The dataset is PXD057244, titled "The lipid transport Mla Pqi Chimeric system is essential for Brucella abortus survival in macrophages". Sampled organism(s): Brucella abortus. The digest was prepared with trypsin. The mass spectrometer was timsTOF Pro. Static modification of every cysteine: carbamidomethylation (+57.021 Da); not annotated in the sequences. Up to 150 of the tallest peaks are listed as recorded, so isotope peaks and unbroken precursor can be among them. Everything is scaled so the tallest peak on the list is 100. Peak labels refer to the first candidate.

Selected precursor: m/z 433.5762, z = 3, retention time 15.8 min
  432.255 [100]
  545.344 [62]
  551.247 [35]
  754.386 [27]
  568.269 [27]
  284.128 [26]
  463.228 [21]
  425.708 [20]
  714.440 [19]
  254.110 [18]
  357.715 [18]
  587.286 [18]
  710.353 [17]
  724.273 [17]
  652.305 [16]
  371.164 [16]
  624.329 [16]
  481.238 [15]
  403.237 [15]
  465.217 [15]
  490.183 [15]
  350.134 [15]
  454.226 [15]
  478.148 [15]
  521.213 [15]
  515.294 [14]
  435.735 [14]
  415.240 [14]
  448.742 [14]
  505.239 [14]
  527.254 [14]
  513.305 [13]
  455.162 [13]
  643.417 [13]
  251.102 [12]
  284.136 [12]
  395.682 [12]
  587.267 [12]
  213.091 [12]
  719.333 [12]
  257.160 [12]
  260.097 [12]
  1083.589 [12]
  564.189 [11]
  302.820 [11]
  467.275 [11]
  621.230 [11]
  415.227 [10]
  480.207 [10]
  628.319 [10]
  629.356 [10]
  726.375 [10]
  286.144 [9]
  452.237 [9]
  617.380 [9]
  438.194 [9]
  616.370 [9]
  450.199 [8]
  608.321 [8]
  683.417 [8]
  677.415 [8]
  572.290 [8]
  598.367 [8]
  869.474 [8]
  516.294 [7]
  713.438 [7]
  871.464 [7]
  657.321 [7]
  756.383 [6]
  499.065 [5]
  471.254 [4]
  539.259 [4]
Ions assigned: y5 = 545.344 | y7 +PA = 713.438 | y11 = 1083.589 | b8 = 754.386 | y2-NH3 = 257.160 | y4-NH3 = 415.227 | y6-H2O = 598.367 | b5-H2O = 481.238 | b6-H2O = 568.269 | b10-NH3++ = 454.226 | PDA internal = 284.128
Likeliest peptide: SKPDASPAIGTVR
Probability correct: 90%
Chemical formula: C55H95N17O19; Error: +6.0 ppm; Explained intensity: 21%; Backbone bonds with an ion: 3 of 12; Protein match: Beta-ketoacyl synthase (BruAb1_0865, Q57DQ3); Measured neutral mass: 1297.707 Da; Residues whose order the peaks leave open: S1-K2, P3-S6, P7-A8, I9-R13